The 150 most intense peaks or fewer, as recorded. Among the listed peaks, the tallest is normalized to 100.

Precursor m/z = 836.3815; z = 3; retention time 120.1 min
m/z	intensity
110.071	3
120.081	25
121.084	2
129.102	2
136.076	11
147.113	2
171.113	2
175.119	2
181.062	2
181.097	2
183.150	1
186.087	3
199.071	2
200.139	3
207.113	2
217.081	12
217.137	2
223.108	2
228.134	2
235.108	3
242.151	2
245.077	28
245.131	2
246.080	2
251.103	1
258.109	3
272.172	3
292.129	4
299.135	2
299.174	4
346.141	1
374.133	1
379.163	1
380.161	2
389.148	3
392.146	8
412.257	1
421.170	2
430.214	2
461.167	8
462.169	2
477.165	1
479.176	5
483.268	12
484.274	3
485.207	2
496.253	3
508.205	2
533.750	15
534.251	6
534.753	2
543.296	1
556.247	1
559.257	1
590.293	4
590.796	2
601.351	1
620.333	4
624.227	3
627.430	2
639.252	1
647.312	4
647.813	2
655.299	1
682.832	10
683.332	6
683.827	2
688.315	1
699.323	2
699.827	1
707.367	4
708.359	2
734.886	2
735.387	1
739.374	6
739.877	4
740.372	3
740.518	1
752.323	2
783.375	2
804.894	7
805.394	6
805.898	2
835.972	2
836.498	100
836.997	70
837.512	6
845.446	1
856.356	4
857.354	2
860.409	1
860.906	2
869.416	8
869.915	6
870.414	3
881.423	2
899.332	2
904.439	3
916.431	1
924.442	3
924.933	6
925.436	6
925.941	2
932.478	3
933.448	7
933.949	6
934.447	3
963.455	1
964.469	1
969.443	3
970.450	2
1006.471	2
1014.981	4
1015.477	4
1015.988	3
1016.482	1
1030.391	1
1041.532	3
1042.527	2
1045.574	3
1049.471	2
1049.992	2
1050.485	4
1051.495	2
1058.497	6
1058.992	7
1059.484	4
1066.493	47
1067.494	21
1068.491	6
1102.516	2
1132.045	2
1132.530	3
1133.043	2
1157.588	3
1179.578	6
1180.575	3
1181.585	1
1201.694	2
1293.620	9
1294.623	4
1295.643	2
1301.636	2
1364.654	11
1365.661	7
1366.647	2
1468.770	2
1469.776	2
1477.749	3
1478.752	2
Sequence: DEFSYQEMIANLPLC(+45.99)SHPNPR (99%)
Elemental formula: C108H163N29O34S3; Explained intensity: 62%; Backbone bonds with an ion: 17 of 20; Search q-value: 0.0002; Neutral mass: 2506.123 Da
Ion assignments: Imm-H (110.071) | Imm-F (120.081) | Imm-F isotope (121.084) | Imm-Y (136.076) | y1+ (175.119) | internal-AN (186.087) | internal-NL-CO (200.139) | internal-FS-CO (207.113) | a2+ (217.081) | internal-MI-CO (217.137) | internal-SY-CO (223.108) | internal-NL (228.134) | internal-FS (235.108) | b2+ (245.077) | internal-MI (245.131) | b2+ isotope (246.080) | internal-SY (251.103) | internal-QE (258.109) | y2+ (272.172) | internal-YQ (292.129) | internal-IAN (299.174) | b3-H2O+ (374.133) | internal-SYQ (379.163) | internal-QEM (389.148) | b3+ (392.146) | internal-IANL (412.257) | internal-YQE (421.170) | internal-MIAN (430.214) | b4-H2O+ (461.167) | b4-H2O+ isotope (462.169) | b4+ (479.176) | y4+ (483.268) | y4+ isotope (484.274) | internal-SYQE (508.205) | y9++ (533.750) | y9++ isotope (534.251) | y9++ 2nd isotope (534.753) | y10++ (590.293) | y10++ isotope (590.796) | y5+ (620.333) | b5-H2O+ (624.227) | y11++ (647.312) | y11++ isotope (647.813) | y12++ (682.832) | y12++ isotope (683.332) | y13++ (739.374) | y13++ isotope (739.877) | y13++ 2nd isotope (740.372) | y14++ (804.894) | y14++ isotope (805.394) | y14++ 2nd isotope (805.898) | y7+ (856.356) | y7+ isotope (857.354) | y15-H2O++ (860.409) | y15-NH3++ (860.906) | y15++ (869.416) | y15++ isotope (869.915) | y15++ 2nd isotope (870.414) | y16-H2O++ (924.442) | y16-NH3++ (924.933) | y16-NH3++ isotope (925.436) | y16-NH3++ 2nd isotope (925.941) | y16++ (933.448) | y16++ isotope (933.949) | y16++ 2nd isotope (934.447) | y8+ (969.443) | y8+ isotope (970.450) | y17-NH3++ (1006.471) | y17++ (1014.981) | y17++ isotope (1015.477) | y17++ 2nd isotope (1015.988) | y17++ 3rd isotope (1016.482) | b8+ (1030.391) | y9-NH3+ (1049.471) | y18++ (1058.497) | y18++ isotope (1058.992) | y18++ 2nd isotope (1059.484) | y9+ (1066.493) | y9+ isotope (1067.494) | y9+ 2nd isotope (1068.491) | y10+ (1179.578) | y10+ isotope (1180.575) | y10+ 2nd isotope (1181.585) | y11+ (1293.620) | y11+ isotope (1294.623) | y12+ (1364.654) | y12+ isotope (1365.661) | y13+ (1477.749) | y13+ isotope (1478.752)

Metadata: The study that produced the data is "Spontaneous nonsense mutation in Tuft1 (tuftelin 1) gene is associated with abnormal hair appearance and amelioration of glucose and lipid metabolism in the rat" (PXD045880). The sample comes from Rattus norvegicus. The sample was digested using trypsin. The fragmentation method was HCD, and the measurements were made on Orbitrap Exploris 480.